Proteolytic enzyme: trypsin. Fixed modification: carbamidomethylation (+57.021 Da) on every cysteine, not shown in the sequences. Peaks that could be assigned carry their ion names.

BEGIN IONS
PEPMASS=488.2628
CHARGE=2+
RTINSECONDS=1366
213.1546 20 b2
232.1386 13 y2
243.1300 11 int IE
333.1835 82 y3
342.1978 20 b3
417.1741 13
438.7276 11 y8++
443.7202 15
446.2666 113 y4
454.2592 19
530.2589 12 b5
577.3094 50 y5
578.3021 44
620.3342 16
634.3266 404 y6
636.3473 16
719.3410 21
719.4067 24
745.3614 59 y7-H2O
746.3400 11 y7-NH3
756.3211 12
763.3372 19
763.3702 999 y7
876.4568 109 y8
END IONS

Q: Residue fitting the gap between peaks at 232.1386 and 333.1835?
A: The separation is 101.0449, consistent with threonine (T) at residue mass 101.0477.

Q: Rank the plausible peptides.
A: VIEGMITGR, probability 99%

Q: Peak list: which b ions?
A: b2, b3 and b5.